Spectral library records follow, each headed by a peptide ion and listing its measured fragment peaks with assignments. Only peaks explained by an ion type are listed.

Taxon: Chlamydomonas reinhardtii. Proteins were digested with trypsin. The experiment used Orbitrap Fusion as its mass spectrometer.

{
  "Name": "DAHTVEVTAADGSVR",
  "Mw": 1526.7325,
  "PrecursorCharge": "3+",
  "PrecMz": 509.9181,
  "moz": [145.097, 173.092, 173.128, 175.119, 201.123, 324.130, 407.166, 418.201, 418.240, 425.177, 453.719, 524.246, 533.267, 604.305, 635.279, 653.288, 675.342, 734.342, 752.356, 776.389, 835.394, 853.401],
  "height": [8, 12, 10, 20, 31, 8, 9, 30, 81, 12, 16, 11, 92, 100, 7, 65, 31, 7, 33, 25, 25, 14],
  "assignment": ["internal TA-28", "internal TA", "internal TV-28", "y1", "internal TV", "b3", "b4-18", "b8-18^2", "y4", "b4", "b9-18^2", "b5", "y5", "y6", "b6-18", "b6", "y7", "b7-18", "b7", "y8", "b8-18", "b8"]
}
Estimated confidence: 0.99

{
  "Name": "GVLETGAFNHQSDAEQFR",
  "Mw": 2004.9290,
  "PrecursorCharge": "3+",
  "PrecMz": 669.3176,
  "moz": [129.102, 157.097, 175.119, 215.139, 243.134, 270.181, 450.245, 616.278, 650.325, 689.811, 725.330, 725.828, 745.329, 753.839, 795.853, 804.364, 852.383, 859.880, 860.378, 868.884, 916.421, 925.426, 925.928, 963.417, 980.443, 1117.501],
  "height": [42, 15, 12, 32, 25, 16, 11, 12, 23, 19, 11, 18, 12, 59, 14, 100, 31, 24, 29, 55, 11, 34, 58, 10, 22, 13],
  "assignment": ["a2", "b2", "y1", "internal LE-28", "internal LE", "b3", "y3", "y10^2", "y5", "y11^2", "y12^2", "y12^2 13C", "y13-17^2", "y13^2", "y14-17^2", "y14^2", "y7", "y15-18^2", "y15-17^2", "y15^2", "b17^2", "y16^2", "y16^2 13C", "y8-17", "y8", "y9"]
}
Estimated confidence: 0.99

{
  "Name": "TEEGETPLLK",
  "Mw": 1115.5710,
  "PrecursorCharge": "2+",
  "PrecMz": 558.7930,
  "moz": [129.102, 130.086, 147.113, 169.061, 187.071, 203.102, 211.144, 213.087, 231.097, 241.082, 259.092, 260.197, 312.192, 316.114, 324.227, 360.140, 399.150, 417.161, 470.333, 549.788, 571.381, 700.426, 739.433, 757.445, 868.477, 886.487, 997.517, 1015.530],
  "height": [6, 7, 12, 4, 9, 95, 6, 5, 72, 4, 3, 12, 3, 3, 6, 9, 3, 3, 39, 6, 20, 3, 3, 51, 21, 100, 4, 5],
  "assignment": ["y1-18", "y1-17", "y1", "internal EG-18", "internal EG", "a2", "internal PL", "b2-18", "b2", "internal EE-18", "internal EE", "y2", "internal TPL", "internal EEG", "internal PLL", "b3", "b4-18", "b4", "y4", "precursor-18^2", "y5", "y6", "y7-18", "y7", "y8-18", "y8", "y9-18", "y9"]
}
Estimated confidence: 0.99

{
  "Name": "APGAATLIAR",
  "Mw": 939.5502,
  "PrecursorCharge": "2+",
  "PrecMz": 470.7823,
  "moz": [115.087, 141.102, 143.082, 155.081, 169.097, 175.119, 226.118, 269.160, 297.156, 435.263, 573.372, 644.409, 715.445, 772.467, 869.518],
  "height": [19, 31, 29, 17, 19, 10, 12, 15, 16, 97, 30, 36, 25, 100, 5],
  "assignment": ["internal AA-28", "a2", "internal AA", "internal PG", "b2", "y1", "b3", "a4", "b4", "y9^2", "y5", "y6", "y7", "y8", "y9"]
}
Estimated confidence: 0.99

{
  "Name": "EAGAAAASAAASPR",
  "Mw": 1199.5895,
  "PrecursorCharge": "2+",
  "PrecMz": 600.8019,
  "moz": [183.076, 201.087, 311.135, 342.177, 359.203, 382.172, 501.277, 572.316, 659.347, 730.384, 801.422, 872.458],
  "height": [19, 13, 31, 10, 11, 27, 10, 16, 65, 100, 66, 42],
  "assignment": ["b2-18", "b2", "b4-18", "y3-17", "y3", "b5-18", "y5", "y6", "y7", "y8", "y9", "y10"]
}
Estimated confidence: 0.99